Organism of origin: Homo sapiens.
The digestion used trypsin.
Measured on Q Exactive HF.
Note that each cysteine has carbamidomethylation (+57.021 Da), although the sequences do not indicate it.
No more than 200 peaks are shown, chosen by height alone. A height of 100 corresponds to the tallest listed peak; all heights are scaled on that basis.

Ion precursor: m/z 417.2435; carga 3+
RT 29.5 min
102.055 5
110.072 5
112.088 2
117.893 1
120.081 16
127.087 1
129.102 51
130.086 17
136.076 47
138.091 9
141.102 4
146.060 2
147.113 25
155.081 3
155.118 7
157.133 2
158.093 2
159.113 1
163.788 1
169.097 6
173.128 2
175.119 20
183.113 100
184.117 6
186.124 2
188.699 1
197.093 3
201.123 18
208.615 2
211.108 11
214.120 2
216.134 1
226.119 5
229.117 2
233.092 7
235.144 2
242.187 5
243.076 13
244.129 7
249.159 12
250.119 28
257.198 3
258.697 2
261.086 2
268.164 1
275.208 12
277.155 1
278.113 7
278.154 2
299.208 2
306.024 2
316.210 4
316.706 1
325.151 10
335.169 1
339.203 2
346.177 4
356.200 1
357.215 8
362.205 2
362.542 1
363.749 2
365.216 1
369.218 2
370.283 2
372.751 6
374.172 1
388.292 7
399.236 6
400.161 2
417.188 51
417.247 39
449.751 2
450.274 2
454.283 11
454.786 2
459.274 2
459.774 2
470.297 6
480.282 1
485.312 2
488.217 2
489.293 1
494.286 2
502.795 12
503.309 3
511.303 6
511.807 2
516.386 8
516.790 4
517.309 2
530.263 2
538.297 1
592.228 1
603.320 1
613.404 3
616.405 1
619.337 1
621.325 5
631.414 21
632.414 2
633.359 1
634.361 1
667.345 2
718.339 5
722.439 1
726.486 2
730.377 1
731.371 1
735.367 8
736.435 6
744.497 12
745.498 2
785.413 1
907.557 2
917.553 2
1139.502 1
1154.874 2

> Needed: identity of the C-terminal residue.
Lysine, symbol K.

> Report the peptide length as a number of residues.
Number of residues: 10.

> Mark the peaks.
102.055	a1
129.102	y1-H2O
130.086	y1-NH3
136.076	immonium Y
147.113	y1
201.123	a2
211.108	b2-H2O
229.117	b2
257.198	y2-H2O
258.697	y4++
275.208	y2
316.210	y5++
325.151	b3-H2O
357.215	internal-IDK
363.749	y6-H2O++
370.283	y3-H2O
372.751	y6++
388.292	y3
454.283	y7++
454.786	y7++ M+1
470.297	internal-IDKI
488.217	b4-H2O
502.795	y8-NH3++
511.303	y8++
511.807	y8++ M+1
516.386	y4
613.404	y5-H2O
631.414	y5
632.414	y5 M+1
726.486	y6-H2O
744.497	y6
745.498	y6 M+1
907.557	y7

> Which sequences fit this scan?
1. EVNYIDKIKK | firm, 99%